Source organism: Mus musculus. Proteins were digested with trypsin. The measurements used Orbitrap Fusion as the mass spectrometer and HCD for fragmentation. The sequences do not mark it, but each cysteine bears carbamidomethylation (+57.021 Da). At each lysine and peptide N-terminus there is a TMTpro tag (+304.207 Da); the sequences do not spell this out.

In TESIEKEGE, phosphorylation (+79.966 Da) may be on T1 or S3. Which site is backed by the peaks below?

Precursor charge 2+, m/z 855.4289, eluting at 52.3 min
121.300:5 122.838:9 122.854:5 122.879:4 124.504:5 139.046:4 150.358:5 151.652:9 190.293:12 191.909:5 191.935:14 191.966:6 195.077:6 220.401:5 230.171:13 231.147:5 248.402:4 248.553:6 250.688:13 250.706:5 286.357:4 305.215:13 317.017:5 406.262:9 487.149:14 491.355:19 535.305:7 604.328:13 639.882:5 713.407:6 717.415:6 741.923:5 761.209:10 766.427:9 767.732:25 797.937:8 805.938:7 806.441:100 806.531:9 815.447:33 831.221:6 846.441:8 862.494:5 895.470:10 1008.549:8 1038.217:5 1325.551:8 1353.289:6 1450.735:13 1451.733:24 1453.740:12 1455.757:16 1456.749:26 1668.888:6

A modification at S3 accounts for b1+ at 406.262 and b2+ at 535.305, whereas one at T1 does not. The location is S3: TES(+79.97)IEKEGE.

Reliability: 99%
Assignments:
806.441 → prec-H3PO4++
305.215 → cleaved tag
604.328 → b3-H3PO4+
895.470 → y5+
406.262 → b1+
766.427 → y4+
1008.549 → y6+
535.305 → b2+
717.415 → b4-H3PO4+
639.882 → b6-H3PO4++